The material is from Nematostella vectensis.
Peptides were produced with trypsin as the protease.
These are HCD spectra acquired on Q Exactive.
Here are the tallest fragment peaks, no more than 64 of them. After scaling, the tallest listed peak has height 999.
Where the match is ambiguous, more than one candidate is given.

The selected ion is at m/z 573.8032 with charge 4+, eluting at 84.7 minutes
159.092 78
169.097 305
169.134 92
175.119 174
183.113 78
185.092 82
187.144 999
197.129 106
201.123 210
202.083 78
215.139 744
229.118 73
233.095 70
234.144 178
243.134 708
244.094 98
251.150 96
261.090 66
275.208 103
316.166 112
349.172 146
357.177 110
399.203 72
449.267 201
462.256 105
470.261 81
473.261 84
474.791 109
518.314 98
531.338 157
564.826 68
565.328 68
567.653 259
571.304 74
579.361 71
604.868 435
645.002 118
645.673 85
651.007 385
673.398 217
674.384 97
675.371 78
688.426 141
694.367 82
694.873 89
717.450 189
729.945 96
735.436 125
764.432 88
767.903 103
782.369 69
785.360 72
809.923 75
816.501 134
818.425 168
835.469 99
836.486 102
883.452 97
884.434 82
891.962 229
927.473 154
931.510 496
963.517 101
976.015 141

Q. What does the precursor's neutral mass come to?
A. 2291.184 Da, the result of (m/z minus 1.00728) times 4.

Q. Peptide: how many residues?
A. 20 residues long.

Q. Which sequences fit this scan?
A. IEVPAFTFGKDNHTAEFLKK (99%)

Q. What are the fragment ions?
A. 215.14 a2, 243.13 b2, 651.01 y17³⁺, 891.96 y15²⁺, 818.43 y14²⁺, 927.47 y16²⁺, 976.02 y17²⁺, 735.44 y6, 316.17 int PAF, 767.90 y13²⁺, 275.21 y2, 836.49 y7, 883.45 y15-NH3²⁺, 694.87 y12²⁺ iso1, 694.37 y12²⁺

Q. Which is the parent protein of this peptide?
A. Elongation factor 1-gamma (NEMVEDRAFT_v1g178546, A7RIW1), residues 29 to 48.

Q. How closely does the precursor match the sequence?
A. Calculated m/z 573.8060 implies an error of -4.9 ppm.

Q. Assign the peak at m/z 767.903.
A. m/z 767.903: y13²⁺, the last 13 residues (FGKDNHTAEFLKK), charge 2+.